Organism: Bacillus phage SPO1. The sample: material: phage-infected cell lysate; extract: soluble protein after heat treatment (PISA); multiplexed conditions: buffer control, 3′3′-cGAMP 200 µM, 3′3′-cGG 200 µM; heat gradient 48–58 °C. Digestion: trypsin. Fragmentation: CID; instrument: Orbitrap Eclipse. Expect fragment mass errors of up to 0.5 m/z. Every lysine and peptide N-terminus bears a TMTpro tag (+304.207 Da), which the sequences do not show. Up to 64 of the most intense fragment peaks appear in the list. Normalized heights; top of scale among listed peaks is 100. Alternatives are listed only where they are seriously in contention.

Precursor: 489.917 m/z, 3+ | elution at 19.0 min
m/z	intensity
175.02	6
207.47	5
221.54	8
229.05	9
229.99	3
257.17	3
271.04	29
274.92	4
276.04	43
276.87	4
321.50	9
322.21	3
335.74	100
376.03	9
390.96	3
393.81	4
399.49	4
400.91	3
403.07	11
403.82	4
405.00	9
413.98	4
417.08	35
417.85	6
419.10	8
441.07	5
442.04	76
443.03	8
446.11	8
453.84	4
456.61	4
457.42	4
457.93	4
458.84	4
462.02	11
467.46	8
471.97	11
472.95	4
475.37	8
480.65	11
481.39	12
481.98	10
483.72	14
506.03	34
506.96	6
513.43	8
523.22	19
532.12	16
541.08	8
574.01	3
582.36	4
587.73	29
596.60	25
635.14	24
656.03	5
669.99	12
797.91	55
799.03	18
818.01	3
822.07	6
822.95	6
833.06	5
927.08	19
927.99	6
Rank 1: HVEYETETR
Estimated confidence: almost certain
PTMs: only the fixed ones | Calculated monoisotopic mass: 1466.7326 Da | Explained intensity: 74% | Cleavages seen: 8 of 8 | Neutral mass: 1466.729 Da | Termini: one end was not made by the enzyme
Assignments:
175.02	6	y1
207.47	5	n/a
221.54	8	b1 2+
229.05	9	n/a
229.99	3	n/a
257.17	3	n/a
271.04	29	b2 2+
274.92	4	n/a
276.04	43	y2
276.87	4	n/a
321.50	9	n/a
322.21	3	n/a
335.74	100	b3 2+
376.03	9	n/a
390.96	3	n/a
393.81	4	n/a
399.49	4	y6 2+
400.91	3	n/a
403.07	11	n/a
403.82	4	n/a
405.00	9	y3
413.98	4	a1
417.08	35	b4 2+
417.85	6	n/a
419.10	8	n/a
441.07	5	n/a
442.04	76	b1
443.03	8	b1 iso1
446.11	8	n/a
453.84	4	n/a
456.61	4	n/a
457.42	4	n/a
457.93	4	n/a
458.84	4	n/a
462.02	11	n/a
467.46	8	n/a
471.97	11	n/a
472.95	4	n/a
475.37	8	n/a
480.65	11	n/a
481.39	12	b5 2+
481.98	10	n/a
483.72	14	precursor-H2O 3+
506.03	34	y4
506.96	6	y4 iso1
513.43	8	y8 2+
523.22	19	b2-H2O or b6-H2O 2+
532.12	16	b6 2+
541.08	8	b2
574.01	3	n/a
582.36	4	n/a
587.73	29	b7-H2O 2+
596.60	25	b7 2+
635.14	24	y5
656.03	5	n/a
669.99	12	b3
797.91	55	y6
799.03	18	y6 iso1
818.01	3	n/a
822.07	6	n/a
822.95	6	n/a
833.06	5	n/a
927.08	19	y7
927.99	6	y7 iso1